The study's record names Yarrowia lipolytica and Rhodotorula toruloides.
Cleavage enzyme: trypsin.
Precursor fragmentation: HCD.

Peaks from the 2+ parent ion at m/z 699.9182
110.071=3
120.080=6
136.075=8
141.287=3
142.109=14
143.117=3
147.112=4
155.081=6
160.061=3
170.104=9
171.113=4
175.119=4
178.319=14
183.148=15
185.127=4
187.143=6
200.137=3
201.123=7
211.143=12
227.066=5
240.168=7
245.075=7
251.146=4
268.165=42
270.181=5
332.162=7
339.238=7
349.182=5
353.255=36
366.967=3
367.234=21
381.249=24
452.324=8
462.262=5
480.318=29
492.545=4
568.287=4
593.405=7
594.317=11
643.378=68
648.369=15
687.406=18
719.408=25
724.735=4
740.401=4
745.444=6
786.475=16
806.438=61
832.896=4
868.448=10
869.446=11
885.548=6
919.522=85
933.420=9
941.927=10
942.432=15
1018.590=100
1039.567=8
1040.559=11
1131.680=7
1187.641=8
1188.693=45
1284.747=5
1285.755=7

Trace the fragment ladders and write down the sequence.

The precursor is at m/z 699.9182, its charge is 2+, and its neutral mass is 1397.822 Da.

y series, C-terminal residue first, counted from water plus a proton (19.018):
y1 175.119: +156.101 = R
y3 349.182: +174.063 = tentatively S + S
y4 462.262: +113.080 = L/I
y6 648.369: +186.107 = maybe S + V; order not shown
y7 719.408: +71.039 = A
y8 806.438: +87.030 = S
y9 919.522: +113.084 = L/I
y10 1018.590: +99.068 = V
y11 1131.680: +113.090 = L/I
y12 1188.693: +57.013 = G
y13 1285.755: +97.062 = P
Final y -> MH+: 113.07 = L/I

b ions, from the N-terminus, starting at a proton (1.007):
b2 211.143: +210.136 = maybe L/I + P; order not shown
b3 268.165: +57.022 = G
b4 381.249: +113.084 = L/I
b5 480.318: +99.069 = V
b6 593.405: +113.087 = L/I

Result: LPGLVLSA[186.107 Da]L[174.063 Da]R, incomplete where a mass is shown. Mass does not tell L from I, so L stands for either.

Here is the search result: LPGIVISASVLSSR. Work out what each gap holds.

The gap of 186.107 is SV, calculated 186.100.
The gap of 174.063 is SS, calculated 174.064.
Peptide mass: 1397.824 Da (calculated).

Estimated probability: 0.99
Labelled peaks:
1018.590	y10
919.522	y9
643.378	y13 2+
806.438	y8
1188.693	y12
268.165	b3
353.255	a4
480.318	b5
719.408	y7
381.249	b4
367.234	internal PGIV
183.148	a2
648.369	y6
211.143	b2
452.324	a5
332.162	y3-NH3
593.405	b6
240.168	a3
1285.755	y13
201.123	internal IS
1131.680	y11
155.081	internal PG
349.182	y3
462.262	y4
270.181	internal GIV
175.119	y1
171.113	internal GI
143.117	internal GI-CO